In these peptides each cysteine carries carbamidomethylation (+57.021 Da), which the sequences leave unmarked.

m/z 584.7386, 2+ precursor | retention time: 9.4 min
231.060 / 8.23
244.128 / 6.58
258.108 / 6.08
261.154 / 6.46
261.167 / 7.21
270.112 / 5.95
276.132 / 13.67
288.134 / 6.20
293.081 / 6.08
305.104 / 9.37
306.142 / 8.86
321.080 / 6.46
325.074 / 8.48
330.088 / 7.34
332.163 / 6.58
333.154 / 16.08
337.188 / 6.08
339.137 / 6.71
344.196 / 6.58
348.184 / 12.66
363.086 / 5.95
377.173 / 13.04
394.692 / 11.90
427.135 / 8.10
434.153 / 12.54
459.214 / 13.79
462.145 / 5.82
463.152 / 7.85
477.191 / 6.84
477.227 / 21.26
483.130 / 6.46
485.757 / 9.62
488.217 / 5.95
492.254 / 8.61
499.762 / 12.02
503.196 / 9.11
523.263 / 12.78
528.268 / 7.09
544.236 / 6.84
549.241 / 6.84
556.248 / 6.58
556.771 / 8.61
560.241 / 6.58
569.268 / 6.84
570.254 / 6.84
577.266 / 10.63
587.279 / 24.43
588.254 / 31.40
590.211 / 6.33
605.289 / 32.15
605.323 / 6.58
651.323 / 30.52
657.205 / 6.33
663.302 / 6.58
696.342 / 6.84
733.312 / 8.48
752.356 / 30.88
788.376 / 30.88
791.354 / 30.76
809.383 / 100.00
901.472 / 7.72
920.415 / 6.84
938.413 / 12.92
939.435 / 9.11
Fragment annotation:
* 261.154 = y2
* 348.184 = y3
* 477.227 = y4
* 605.289 = y5
* 752.356 = y6
* 809.383 = y7
* 938.413 = y8
* 231.060 = b2
* 244.128 = y2-NH3
* 459.214 = y4-H2O
* 587.279 = y5-H2O
* 588.254 = y5-NH3
* 791.354 = y7-H2O
* 920.415 = y8-H2O
* 258.108 = int QE
* 276.132 = int FQ
* 333.154 = int GFQ
Sequence: DDEGFQESNK
Certainty: 99%
Alternative assignments: -
Formula: C47H69N13O22
Monoisotopic mass: 1167.4680 Da
Precursor mass error: -4.6 ppm
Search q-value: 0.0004
Neutral mass: 1167.463 Da
Residues whose order the peaks leave open: N9-K10

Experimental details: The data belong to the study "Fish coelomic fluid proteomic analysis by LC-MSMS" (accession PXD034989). Protein cleavage by trypsin. Spectra were acquired on timsTOF Pro.